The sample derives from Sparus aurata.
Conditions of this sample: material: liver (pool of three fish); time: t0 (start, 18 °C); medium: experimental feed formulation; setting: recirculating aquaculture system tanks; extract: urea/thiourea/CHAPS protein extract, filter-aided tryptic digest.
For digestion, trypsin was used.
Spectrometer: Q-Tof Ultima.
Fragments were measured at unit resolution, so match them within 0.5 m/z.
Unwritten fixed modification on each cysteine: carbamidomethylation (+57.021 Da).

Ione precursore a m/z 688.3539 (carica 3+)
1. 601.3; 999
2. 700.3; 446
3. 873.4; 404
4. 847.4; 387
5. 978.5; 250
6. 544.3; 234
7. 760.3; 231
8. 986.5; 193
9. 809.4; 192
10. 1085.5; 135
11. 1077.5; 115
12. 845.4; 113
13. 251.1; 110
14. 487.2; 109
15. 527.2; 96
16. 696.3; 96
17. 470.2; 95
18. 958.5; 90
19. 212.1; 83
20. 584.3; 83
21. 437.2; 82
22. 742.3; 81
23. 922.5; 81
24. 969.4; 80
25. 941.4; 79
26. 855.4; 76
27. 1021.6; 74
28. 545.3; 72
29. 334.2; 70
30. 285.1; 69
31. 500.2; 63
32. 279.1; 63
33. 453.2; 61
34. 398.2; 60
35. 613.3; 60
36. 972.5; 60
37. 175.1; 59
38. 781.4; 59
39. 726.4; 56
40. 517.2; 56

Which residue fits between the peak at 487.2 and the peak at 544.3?
The residue mass of glycine (G) is 57.0, which matches the gap of 57.1.

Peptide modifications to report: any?
Yes. On the peptide: oxidation on M2.

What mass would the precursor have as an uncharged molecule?
2062.040 Da, i.e. (m/z − 1.00728) × 3.

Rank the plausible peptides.
LM(ox)HFSQLLVMFVGGPNTR, probability 0.95

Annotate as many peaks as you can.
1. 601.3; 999 y6
2. 700.3; 446 y7
3. 873.4; 404 b7
4. 847.4; 387 y8
5. 978.5; 250 y9
6. 544.3; 234 y5
7. 760.3; 231 b6 or b13^2
8. 986.5; 193 b8
9. 809.4; 192 ?
10. 1085.5; 135 b9
11. 1077.5; 115 y10
12. 845.4; 113 a7
13. 251.1; 110 ?
14. 487.2; 109 y4
15. 527.2; 96 b4-H2O or y5-NH3
16. 696.3; 96 ?
17. 470.2; 95 y4-NH3
18. 958.5; 90 a8
19. 212.1; 83 ?
20. 584.3; 83 y6-NH3
21. 437.2; 82 b7^2
22. 742.3; 81 b6-H2O
23. 922.5; 81 ?
24. 969.4; 80 b8-NH3
25. 941.4; 79 ?
26. 855.4; 76 b7-H2O
27. 1021.6; 74 ?
28. 545.3; 72 b4
29. 334.2; 70 ?
30. 285.1; 69 ?
31. 500.2; 63 ?
32. 279.1; 63 ?
33. 453.2; 61 ?
34. 398.2; 60 b3
35. 613.3; 60 ?
36. 972.5; 60 ?
37. 175.1; 59 y1
38. 781.4; 59 ?
39. 726.4; 56 ?
40. 517.2; 56 a4

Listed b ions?
b3, b4, b7, b8 and b9.

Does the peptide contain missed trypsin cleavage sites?
No site was missed.

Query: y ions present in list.
y1, y4, y5, y6, y7, y8, y9 and y10.

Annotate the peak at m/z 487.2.
The annotation at m/z 487.2 is y4, which stands for the last 4 residues (PNTR), charge 1+.